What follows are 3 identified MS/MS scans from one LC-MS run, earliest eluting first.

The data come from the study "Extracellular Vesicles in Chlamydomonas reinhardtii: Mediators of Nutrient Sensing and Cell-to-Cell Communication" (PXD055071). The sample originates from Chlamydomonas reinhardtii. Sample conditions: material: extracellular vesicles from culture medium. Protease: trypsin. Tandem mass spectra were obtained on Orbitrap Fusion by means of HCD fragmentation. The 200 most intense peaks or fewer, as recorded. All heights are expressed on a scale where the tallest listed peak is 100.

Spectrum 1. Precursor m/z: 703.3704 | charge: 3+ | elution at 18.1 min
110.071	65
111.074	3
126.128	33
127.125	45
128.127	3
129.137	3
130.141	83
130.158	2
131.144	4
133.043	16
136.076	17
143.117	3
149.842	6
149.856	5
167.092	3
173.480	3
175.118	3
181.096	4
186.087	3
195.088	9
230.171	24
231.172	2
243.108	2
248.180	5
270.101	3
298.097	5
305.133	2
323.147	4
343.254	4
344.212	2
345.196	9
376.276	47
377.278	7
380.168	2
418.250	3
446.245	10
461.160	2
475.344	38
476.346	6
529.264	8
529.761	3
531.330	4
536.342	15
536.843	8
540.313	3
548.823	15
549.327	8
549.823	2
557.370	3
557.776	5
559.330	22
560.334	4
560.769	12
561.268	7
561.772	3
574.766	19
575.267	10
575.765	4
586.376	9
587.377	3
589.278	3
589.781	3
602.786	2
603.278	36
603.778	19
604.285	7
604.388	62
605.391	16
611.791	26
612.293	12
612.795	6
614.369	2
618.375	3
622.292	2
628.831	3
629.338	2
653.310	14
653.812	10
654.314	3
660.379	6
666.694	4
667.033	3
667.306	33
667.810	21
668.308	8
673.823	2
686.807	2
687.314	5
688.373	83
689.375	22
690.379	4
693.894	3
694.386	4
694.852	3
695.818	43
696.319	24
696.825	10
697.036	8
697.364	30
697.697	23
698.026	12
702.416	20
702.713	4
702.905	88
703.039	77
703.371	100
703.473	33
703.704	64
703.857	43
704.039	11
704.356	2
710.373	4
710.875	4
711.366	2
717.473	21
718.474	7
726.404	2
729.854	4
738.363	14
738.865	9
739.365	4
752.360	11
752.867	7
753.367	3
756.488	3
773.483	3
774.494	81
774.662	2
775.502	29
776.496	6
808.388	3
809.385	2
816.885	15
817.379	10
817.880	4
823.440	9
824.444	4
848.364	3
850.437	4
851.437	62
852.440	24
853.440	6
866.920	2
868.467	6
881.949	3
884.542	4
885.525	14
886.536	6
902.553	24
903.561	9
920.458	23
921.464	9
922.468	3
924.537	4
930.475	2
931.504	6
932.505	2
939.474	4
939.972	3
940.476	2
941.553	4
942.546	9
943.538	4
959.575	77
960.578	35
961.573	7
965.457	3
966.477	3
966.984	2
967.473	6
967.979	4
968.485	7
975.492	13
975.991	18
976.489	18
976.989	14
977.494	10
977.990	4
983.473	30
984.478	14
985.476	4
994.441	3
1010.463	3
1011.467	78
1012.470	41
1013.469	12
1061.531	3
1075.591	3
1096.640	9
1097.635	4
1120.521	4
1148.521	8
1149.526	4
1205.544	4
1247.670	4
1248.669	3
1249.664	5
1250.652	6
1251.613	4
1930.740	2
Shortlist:
  [TMT6plex]-DTIEYC[Carbamidomethyl]HGQGIEVK[TMT6plex] at M+1, probability 0.99
Peak annotations:
m/z 110.071: H immonium
m/z 111.074: H immonium iso1
m/z 126.128: reporter
m/z 127.125: reporter
m/z 128.127: reporter
m/z 129.137: reporter
m/z 130.141: reporter
m/z 131.144: reporter
m/z 133.043: C(cam) immonium
m/z 136.076: Y immonium
m/z 167.092: HG-CO internal
m/z 186.087: GQ internal
m/z 195.088: HG internal
m/z 230.171: cleaved tag
m/z 231.172: cleaved tag iso1
m/z 243.108: GQG internal
m/z 270.101: C[Carbamidomethyl]H-CO internal
m/z 298.097: C[Carbamidomethyl]H internal
m/z 323.147: HGQ internal
m/z 345.196: b1
m/z 376.276: y1
m/z 377.278: y1 iso1
m/z 380.168: HGQG internal
m/z 418.250: a2
m/z 446.245: b2
m/z 461.160: YC[Carbamidomethyl]H internal
m/z 475.344: y2
m/z 476.346: y2 iso1
m/z 531.330: a3
m/z 540.313: y8-NH3^2
m/z 548.823: y8^2
m/z 549.327: y8^2 iso1
m/z 549.823: y8^2 iso2
m/z 559.330: b3
m/z 560.334: b3 iso1
m/z 574.766: b7^2
m/z 575.267: b7^2 iso1
m/z 575.765: b7^2 iso2
m/z 586.376: y3-H2O
m/z 587.377: y3-H2O iso1
m/z 603.278: b8^2
m/z 603.778: b8^2 iso1
m/z 604.285: b8^2 iso2
m/z 604.388: y3
m/z 605.391: y3 iso1
m/z 628.831: y9^2
m/z 629.338: y9^2 iso1
m/z 660.379: a4
m/z 667.306: b9^2
m/z 667.810: b9^2 iso1
m/z 668.308: b9^2 iso2
m/z 686.807: b10-H2O^2
m/z 687.314: b10-H2O^2 iso1
m/z 688.373: b4
m/z 689.375: b4 iso1
m/z 690.379: b4 iso2
m/z 695.818: b10^2
m/z 696.319: b10^2 iso1
m/z 696.825: b10^2 iso2
m/z 697.036: precursor-H2O^3
m/z 697.364: precursor-NH3^3
m/z 697.697: precursor-NH3^3 iso1
m/z 698.026: precursor-NH3^3 iso2
m/z 703.039: precursor^3
m/z 703.371: precursor^3 iso1
m/z 703.704: precursor^3 iso2
m/z 704.039: precursor^3 iso3
m/z 710.373: y10^2
m/z 710.875: y10^2 iso1
m/z 717.473: y4
m/z 718.474: y4 iso1
m/z 752.360: b11^2
m/z 752.867: b11^2 iso1
m/z 753.367: b11^2 iso2
m/z 756.488: y5-H2O
m/z 774.494: y5
m/z 775.502: y5 iso1
m/z 816.885: b12^2
m/z 817.379: b12^2 iso1
m/z 817.880: b12^2 iso2
m/z 823.440: a5
m/z 824.444: a5 iso1
m/z 851.437: b5
m/z 852.440: b5 iso1
m/z 853.440: b5 iso2
m/z 881.949: y13^2
m/z 884.542: y6-H2O
m/z 885.525: y6-NH3
m/z 886.536: y6-NH3 iso1
m/z 902.553: y6
m/z 903.561: y6 iso1
m/z 942.546: y7-NH3
m/z 959.575: y7
m/z 960.578: y7 iso1
m/z 983.473: a6
m/z 984.478: a6 iso1
m/z 985.476: a6 iso2
m/z 1011.467: b6
m/z 1012.470: b6 iso1
m/z 1013.469: b6 iso2
m/z 1096.640: y8
m/z 1097.635: y8 iso1
m/z 1148.521: b7
m/z 1149.526: b7 iso1
m/z 1205.544: b8

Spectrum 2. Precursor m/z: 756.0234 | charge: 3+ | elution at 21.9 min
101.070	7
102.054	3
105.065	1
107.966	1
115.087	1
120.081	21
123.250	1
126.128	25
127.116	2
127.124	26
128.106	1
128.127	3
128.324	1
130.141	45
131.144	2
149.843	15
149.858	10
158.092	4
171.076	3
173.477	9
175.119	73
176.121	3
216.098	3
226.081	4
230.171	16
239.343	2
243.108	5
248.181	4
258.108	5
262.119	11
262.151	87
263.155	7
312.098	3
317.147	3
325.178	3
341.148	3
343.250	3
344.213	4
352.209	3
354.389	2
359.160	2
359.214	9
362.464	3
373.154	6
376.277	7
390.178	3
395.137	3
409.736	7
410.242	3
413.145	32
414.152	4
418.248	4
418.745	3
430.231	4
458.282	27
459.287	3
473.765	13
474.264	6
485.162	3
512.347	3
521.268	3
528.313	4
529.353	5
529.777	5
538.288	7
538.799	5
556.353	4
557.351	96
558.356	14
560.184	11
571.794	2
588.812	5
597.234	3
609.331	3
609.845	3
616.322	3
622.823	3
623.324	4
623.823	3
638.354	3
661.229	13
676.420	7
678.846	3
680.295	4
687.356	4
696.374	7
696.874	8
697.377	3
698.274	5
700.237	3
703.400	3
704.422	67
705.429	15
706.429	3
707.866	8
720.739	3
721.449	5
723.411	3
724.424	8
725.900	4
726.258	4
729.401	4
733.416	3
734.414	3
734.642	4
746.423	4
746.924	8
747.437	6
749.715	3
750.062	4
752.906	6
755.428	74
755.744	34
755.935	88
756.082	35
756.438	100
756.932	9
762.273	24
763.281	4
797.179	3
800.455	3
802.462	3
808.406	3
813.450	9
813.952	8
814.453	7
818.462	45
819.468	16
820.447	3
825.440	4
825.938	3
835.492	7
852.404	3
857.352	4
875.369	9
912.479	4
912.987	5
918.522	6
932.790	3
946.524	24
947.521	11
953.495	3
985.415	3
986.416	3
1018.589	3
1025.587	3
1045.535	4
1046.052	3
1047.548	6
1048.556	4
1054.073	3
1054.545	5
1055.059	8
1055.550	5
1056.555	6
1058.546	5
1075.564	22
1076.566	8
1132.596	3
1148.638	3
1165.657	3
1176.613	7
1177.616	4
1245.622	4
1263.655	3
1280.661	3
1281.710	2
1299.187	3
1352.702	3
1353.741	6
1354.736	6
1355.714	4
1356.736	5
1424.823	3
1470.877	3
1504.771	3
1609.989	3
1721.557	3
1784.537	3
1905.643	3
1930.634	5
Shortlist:
  [TMT6plex]-EVVFNQETSQLTTM[Oxidation]C[Trioxidation]SR, probability 0.90
Peak annotations:
m/z 101.070: Q immonium
m/z 102.054: E immonium
m/z 120.081: F immonium
m/z 126.128: reporter
m/z 127.124: reporter
m/z 128.127: reporter
m/z 130.141: reporter
m/z 131.144: reporter
m/z 158.092: y1-NH3
m/z 175.119: y1
m/z 176.121: y1 iso1
m/z 216.098: SQ internal
m/z 230.171: cleaved tag
m/z 243.108: NQ internal
m/z 258.108: QE internal
m/z 262.119: FN internal
m/z 262.151: y2
m/z 263.155: y2 iso1
m/z 317.147: TSQ internal
m/z 359.214: b1
m/z 390.178: FNQ internal
m/z 395.137: y3-H2O
m/z 413.145: y3
m/z 414.152: y3 iso1
m/z 430.231: TSQL internal
m/z 458.282: b2
m/z 459.287: b2 iso1
m/z 529.353: a3
m/z 557.351: b3
m/z 558.356: b3 iso1
m/z 560.184: y4
m/z 597.234: y5-CH4SO
m/z 661.229: y5
m/z 698.274: y6-CH4SO
m/z 704.422: b4
m/z 705.429: b4 iso1
m/z 706.429: b4 iso2
m/z 762.273: y6
m/z 763.281: y6 iso1
m/z 800.455: b5-H2O
m/z 818.462: b5
m/z 819.468: b5 iso1
m/z 857.352: y7-H2O
m/z 875.369: y7
m/z 918.522: a6
m/z 946.524: b6
m/z 947.521: b6 iso1
m/z 985.415: y8-H2O
m/z 986.416: y8-H2O iso1
m/z 1058.546: b7-NH3
m/z 1075.564: b7
m/z 1076.566: b7 iso1
m/z 1176.613: b8
m/z 1177.616: b8 iso1
m/z 1245.622: b9-H2O
m/z 1263.655: b9

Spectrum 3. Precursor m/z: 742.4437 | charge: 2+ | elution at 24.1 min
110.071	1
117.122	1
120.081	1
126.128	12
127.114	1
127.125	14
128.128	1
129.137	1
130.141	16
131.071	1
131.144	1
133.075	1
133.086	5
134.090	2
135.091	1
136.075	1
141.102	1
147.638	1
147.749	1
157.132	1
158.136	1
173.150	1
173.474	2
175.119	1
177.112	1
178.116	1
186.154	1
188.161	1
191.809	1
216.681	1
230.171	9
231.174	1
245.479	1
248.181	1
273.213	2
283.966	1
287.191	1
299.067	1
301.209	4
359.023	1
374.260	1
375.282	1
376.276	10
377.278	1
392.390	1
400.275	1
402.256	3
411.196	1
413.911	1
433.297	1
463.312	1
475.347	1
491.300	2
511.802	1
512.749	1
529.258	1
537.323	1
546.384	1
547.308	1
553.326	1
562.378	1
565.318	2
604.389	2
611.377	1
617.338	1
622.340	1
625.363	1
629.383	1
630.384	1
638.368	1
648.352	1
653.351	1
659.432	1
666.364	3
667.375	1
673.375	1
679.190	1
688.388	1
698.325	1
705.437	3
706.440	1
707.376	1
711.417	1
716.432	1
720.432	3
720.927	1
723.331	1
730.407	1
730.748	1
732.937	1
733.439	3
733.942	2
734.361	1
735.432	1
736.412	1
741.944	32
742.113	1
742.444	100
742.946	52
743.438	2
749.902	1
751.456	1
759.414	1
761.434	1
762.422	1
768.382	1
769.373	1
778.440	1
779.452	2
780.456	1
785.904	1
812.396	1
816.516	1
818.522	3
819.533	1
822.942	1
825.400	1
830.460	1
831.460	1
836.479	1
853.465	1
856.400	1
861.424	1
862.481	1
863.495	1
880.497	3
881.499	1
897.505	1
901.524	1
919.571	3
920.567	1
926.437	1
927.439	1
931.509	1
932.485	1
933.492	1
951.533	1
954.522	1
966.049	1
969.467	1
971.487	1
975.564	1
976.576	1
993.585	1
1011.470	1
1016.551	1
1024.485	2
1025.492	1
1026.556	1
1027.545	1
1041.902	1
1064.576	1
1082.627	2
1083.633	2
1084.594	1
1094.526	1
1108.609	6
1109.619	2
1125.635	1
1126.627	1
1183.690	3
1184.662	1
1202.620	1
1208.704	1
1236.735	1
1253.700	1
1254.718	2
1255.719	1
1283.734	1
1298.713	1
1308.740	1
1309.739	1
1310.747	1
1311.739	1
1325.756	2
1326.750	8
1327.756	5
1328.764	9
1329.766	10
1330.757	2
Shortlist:
  [TMT6plex]-ATYTLTLDK[TMT6plex], probability 0.99
Peak annotations:
m/z 126.128: reporter
m/z 127.125: reporter
m/z 128.128: reporter
m/z 129.137: reporter
m/z 130.141: reporter
m/z 131.144: reporter
m/z 136.075: Y immonium
m/z 230.171: cleaved tag
m/z 231.174: cleaved tag iso1
m/z 273.213: a1
m/z 301.209: b1
m/z 374.260: a2
m/z 376.276: y1
m/z 377.278: y1 iso1
m/z 402.256: b2
m/z 491.300: y2
m/z 537.323: a3
m/z 547.308: b3-H2O
m/z 565.318: b3
m/z 604.389: y3
m/z 638.368: a4
m/z 648.352: b4-H2O
m/z 666.364: b4
m/z 705.437: y4
m/z 706.440: y4 iso1
m/z 733.439: precursor-H2O^2
m/z 733.942: precursor-H2O^2 iso1
m/z 742.444: precursor^2
m/z 742.946: precursor^2 iso1
m/z 751.456: a5
m/z 761.434: b5-H2O
m/z 779.452: b5
m/z 780.456: b5 iso1
m/z 818.522: y5
m/z 862.481: b6-H2O
m/z 880.497: b6
m/z 881.499: b6 iso1
m/z 919.571: y6
m/z 920.567: y6 iso1
m/z 975.564: b7-H2O
m/z 976.576: b7-H2O iso1
m/z 993.585: b7
m/z 1082.627: y7
m/z 1083.633: y7 iso1
m/z 1108.609: b8
m/z 1109.619: b8 iso1
m/z 1183.690: y8